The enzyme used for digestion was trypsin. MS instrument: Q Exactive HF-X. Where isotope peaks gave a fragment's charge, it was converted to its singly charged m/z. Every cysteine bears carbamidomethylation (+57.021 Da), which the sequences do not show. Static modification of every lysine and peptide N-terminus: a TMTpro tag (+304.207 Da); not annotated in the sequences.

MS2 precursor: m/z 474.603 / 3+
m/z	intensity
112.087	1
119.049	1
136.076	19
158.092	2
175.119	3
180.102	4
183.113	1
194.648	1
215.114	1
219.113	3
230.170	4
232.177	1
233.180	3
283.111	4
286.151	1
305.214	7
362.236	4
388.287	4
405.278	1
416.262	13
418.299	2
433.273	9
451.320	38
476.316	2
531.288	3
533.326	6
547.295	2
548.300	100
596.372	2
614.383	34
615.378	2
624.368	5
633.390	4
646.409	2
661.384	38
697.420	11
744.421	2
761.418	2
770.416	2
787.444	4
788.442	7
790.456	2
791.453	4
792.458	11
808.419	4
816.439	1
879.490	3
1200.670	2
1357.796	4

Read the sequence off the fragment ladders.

The precursor ion (m/z 474.603, charge 3+) has a neutral mass of 1420.787 Da.

y ions read from the C-terminal end; the starting point is water plus a proton (19.018):
y1 451.320: +432.302 = K(+304.21)
y2 614.383: +163.063 = Y
y3 761.418: +147.035 = M(+15.99)
Last y ion to whole peptide (MH+): 660.38 = a stretch of undetermined residues

b ions in order from the N-terminus, measured from a proton (1.007):
b1 362.236: +361.229 = G with the terminal +304.21
b2 433.273: +71.037 = A
b3 548.300: +115.027 = D
b4 661.384: +113.084 = L/I
b5 808.419: +147.035 = M(+15.99)
Mass difference, last b ion to MH+ minus H2O: 595.36 = a gap that may be K(+304.21) + Y (this step gives no order)

It matches GADIM(ox)YK, which is 1420.788 Da by calculation. The steps do not tell L from I, so the letters chosen there are not shown by the ladders.

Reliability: 0.99
Interpreted peaks: 136.08: immonium Y | 305.21: whole tag | 362.24: b1 | 405.28: a2 | 433.27: b2 | 451.32: y1 | 548.30: b3 | 596.37: y2-H2O | 614.38: y2 | 615.38: y2 isotope | 633.39: a4 | 661.38: b4 | 697.42: y3-CH4SO | 744.42: b5-CH4SO | 761.42: y3 | 808.42: b5